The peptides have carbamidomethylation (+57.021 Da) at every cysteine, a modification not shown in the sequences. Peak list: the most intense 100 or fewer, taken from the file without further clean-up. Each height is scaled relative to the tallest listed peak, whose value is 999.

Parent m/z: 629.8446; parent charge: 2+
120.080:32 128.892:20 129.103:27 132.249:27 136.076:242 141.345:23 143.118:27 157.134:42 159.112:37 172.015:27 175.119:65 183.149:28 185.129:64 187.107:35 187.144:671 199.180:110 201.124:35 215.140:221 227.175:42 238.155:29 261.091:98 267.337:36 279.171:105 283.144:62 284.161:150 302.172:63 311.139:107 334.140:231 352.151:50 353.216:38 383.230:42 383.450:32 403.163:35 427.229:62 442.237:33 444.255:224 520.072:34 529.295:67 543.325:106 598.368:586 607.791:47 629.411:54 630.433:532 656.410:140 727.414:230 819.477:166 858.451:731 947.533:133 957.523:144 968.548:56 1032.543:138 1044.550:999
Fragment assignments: int. SV-CO = 159.112 | y1 = 175.119 | int. SV = 187.107 | a2 = 187.144 | int. LS = 201.124 | b2 = 215.140 | int. ME = 261.091 | b3-H2O = 284.161 | b3 = 302.172 | b4-H2O = 383.230 | y5 = 598.368 | y6 = 727.414 | y7 = 858.451 | y8 = 957.523 | y9 = 1044.550
Ranking:
#1 TLSVMEPLVNR - high, 99%
Modifications: none; Elemental formula: C54H95N15O17S; Monoisotopic mass: 1257.6751 Da; Matched intensity: 56%; Bond coverage: 6 of 10; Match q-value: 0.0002; Protein: Testis-expressed protein 10 (LOC113498245, A0A7E5W066); Location: 481-491; Neutral mass: 1257.675 Da

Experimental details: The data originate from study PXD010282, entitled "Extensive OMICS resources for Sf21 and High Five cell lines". Species listed for the study: Spodoptera frugiperda and Trichoplusia ni. Conditions of this sample: strain: High Five; material: cells; extract: tryptic peptides, high pH reversed-phase prefractionated; method: MaxQuant Andromeda peak list, HCD FTMS. Digestion was done with trypsin. Fragments with a clear isotope pattern were recalculated as singly charged ions.